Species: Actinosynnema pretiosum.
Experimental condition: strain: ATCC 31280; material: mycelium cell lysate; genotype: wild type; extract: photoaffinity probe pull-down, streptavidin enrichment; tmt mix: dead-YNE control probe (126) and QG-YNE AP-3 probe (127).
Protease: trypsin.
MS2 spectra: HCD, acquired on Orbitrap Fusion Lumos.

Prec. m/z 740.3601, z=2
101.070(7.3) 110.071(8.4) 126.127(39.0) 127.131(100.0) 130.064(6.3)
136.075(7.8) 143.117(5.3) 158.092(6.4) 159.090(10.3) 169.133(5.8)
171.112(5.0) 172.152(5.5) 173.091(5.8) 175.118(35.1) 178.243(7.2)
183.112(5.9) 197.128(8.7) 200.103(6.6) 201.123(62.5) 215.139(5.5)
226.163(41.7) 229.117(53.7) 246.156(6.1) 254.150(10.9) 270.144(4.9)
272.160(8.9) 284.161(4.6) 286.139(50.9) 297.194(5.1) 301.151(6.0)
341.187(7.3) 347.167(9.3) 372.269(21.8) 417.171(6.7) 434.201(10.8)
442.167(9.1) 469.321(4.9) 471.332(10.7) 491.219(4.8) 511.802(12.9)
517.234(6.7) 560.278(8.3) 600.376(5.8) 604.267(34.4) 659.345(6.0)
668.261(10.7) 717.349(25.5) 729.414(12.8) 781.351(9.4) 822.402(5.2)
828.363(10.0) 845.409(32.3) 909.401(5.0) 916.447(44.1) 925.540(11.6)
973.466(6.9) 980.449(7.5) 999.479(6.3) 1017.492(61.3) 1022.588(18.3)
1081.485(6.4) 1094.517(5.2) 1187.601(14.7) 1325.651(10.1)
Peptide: DLGLTAQLSM[Oxidation]SGDR, probability 99%
Modifications: oxidation on M10
Calculated mass: 1478.7035 Da
Error: +1.4 ppm
Intensity explained: 53%
Cleavages seen: 10 of 13
Protein: CobQ/CobB/MinD/ParA nucleotide binding domain-containing protein (KCV87_11975, A0AA45LB16)
Residues: 336-349
Organism: Actinosynnema pretiosum
Precursor neutral mass: 1478.706 Da
Peak identities: y1 at 175.118; y3 at 347.167; y4 at 434.201; y6 at 668.261; y7 at 781.351; y8 at 909.401; y9 at 980.449; y10 at 1081.485; b2 at 229.117; b3 at 286.139; y1-NH3 at 158.092; y4-NH3 at 417.171; y5-CH4SO at 517.234; y6-CH4SO at 604.267; y7-CH4SO at 717.349; y8-CH4SO at 845.409; y9-CH4SO at 916.447; y10-CH4SO at 1017.492; y12-CH4SO at 1187.601; a2 at 201.123; int(GLT-H2O) at 254.150; int(GLT) at 272.160; int(TAQ) at 301.151; immonium Q at 101.070